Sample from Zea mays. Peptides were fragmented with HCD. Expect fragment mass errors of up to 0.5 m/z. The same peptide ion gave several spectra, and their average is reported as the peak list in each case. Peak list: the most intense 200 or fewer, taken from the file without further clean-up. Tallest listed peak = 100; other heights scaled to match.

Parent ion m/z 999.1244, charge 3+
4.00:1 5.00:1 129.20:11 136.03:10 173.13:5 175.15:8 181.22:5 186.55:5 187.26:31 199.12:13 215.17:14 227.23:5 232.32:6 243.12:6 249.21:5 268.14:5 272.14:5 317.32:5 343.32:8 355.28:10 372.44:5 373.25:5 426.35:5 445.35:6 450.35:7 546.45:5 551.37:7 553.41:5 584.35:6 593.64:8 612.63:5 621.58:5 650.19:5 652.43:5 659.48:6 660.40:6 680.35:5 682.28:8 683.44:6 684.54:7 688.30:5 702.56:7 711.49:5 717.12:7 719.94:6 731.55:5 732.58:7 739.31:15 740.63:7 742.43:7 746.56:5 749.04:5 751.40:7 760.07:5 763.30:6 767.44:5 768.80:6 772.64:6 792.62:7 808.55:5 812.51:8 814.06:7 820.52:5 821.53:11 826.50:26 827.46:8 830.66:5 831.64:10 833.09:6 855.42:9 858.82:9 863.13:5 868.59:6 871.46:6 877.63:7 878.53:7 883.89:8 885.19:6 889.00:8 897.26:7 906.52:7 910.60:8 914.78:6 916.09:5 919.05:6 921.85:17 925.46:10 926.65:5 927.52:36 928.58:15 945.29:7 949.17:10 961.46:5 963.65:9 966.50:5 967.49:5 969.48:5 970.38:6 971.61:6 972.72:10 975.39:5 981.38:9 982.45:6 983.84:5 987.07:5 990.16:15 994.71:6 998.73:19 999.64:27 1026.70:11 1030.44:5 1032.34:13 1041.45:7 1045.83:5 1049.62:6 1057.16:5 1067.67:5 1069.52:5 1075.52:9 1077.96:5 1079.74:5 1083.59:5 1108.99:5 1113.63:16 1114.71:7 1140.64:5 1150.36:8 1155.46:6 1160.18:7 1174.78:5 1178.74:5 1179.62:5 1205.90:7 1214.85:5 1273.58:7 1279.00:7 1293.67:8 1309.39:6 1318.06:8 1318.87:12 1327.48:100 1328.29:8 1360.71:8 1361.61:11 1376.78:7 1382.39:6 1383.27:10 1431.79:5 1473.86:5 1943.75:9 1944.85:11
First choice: TLQPEQAFHPLEEDSC(+57.02)SVTSSTTTSSR (near certain)
Modifications: carbamidomethylation on C16 | Formula: C123H195N35O50S | Theoretical neutral mass: 2994.3513 Da
Matched peaks:
* 175.15 = y1 +R
* 450.35 = y4 +TSS
* 652.43 = y6 +TT
* 739.31 = y7 +S
* 826.50 = y8 +S
* 927.52 = y9 +T
* 1113.63 = y11 +SV
* 1360.71 = y13 +SC(+57.02)
* 972.72 = y18²⁺
* 1327.48 = y24²⁺
* 215.17 = b2 +TL
* 343.32 = b3 +Q
* 808.55 = y8-H2O
* 963.65 = y18-H2O²⁺
* 751.40 = b7-NH3
* 187.26 = a2
* 1026.70 = y10 or b18-NH3²⁺
* 827.46 = y8 iso1
* 928.58 = y9 iso1